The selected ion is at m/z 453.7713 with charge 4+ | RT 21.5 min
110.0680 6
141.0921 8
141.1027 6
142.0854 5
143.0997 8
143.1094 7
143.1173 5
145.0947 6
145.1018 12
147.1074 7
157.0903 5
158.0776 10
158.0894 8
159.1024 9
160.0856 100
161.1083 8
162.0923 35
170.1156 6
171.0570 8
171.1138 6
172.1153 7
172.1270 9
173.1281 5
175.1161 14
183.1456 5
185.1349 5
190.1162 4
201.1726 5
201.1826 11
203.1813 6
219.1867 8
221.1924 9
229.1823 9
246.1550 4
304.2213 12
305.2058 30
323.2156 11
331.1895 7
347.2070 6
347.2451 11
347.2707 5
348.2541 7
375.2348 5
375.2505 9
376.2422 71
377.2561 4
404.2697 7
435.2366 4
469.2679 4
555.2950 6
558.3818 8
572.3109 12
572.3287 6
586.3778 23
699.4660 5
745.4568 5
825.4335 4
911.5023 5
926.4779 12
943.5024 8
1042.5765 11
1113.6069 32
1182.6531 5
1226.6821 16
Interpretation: [+304.2054]-APIIAVTRNPQTAR
ID confidence: 99%
Elemental formula: C72[13C]7H138N25[15N]O22
Precursor error: -6.8 ppm
Matched intensity: 34%
Cleavages seen: 9 of 13
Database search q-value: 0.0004
Protein: Pyruvate kinase PKM (Pkm, P52480)
Species: Mus musculus
Observed mass: 1811.056 Da
Explained peaks: 158.09 = y1-NH3; 175.12 = y1; 246.16 = y2; 347.21 = y3; 348.25 = a1; 376.24 = b1; 555.30 = y5-NH3; 558.38 = a3; 572.31 = y5; 586.38 = b3; 699.47 = b4; 825.43 = y7-NH3; 926.48 = y8-NH3; 943.50 = y8; 1042.58 = y9; 1113.61 = y10; 1226.68 = y11

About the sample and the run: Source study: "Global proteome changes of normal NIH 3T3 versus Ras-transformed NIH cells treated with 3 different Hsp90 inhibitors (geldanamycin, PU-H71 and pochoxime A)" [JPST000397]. This sample is of Mus musculus origin. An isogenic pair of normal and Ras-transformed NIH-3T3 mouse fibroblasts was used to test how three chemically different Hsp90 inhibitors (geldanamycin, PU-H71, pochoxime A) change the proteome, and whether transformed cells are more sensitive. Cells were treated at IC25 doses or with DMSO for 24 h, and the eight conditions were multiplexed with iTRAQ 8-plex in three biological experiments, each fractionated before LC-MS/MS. Conditions of this sample: material: cultured fibroblast cells; time: 24 h treatment; medium: DMEM with 10% fetal bovine serum; mixed in run: normal NIH-3T3 and Ras-transformed NIH-3T3 cells treated with vehicle (DMSO), geldanamycin, PU-H71 or pochoxime A. Proteins were proteolysed with trypsin. The data come from TripleTOF 5600.